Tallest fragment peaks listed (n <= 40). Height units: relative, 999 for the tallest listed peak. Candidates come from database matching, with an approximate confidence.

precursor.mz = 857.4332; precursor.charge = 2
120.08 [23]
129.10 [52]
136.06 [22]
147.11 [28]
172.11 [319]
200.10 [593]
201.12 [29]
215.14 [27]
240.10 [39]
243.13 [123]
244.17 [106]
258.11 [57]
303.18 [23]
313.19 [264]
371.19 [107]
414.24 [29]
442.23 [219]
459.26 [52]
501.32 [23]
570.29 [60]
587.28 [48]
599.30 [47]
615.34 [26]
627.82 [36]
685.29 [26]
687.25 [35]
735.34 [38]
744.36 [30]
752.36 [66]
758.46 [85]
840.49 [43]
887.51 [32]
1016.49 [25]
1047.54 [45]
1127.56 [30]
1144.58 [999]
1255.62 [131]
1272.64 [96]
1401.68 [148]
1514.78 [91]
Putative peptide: (+57.02)-AALEQPC(+57.02)EGSLTRPK [likely]
Explained peaks:
y10: 1144.58
b2: 200.10
a2: 172.11
b3: 313.19
b4: 442.23
y12: 1401.68
y11-NH3: 1255.62
int. LE: 243.13
int. LEQ: 371.19
y2: 244.17
y11: 1272.64
y13: 1514.78
y7: 758.46
b5: 570.29
int. EQ: 258.11
y1-H2O: 129.10
y9: 1047.54
int. EQ-H2O: 240.10
y11-H2O++: 627.82
y8: 887.51
y10-NH3: 1127.56
int. SL: 201.12
a4: 414.24
y1: 147.11
int. LT: 215.14
y4: 501.32

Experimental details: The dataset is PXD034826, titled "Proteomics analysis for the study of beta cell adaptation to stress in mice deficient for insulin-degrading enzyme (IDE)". This one is from Mus musculus. The sample: strain: NOD; material: pancreatic islets. The proteins underwent trypsin digestion. Which instrument? timsTOF. Peaks come from MaxQuant's processed lists, in which most multiply charged fragments are given as 1+.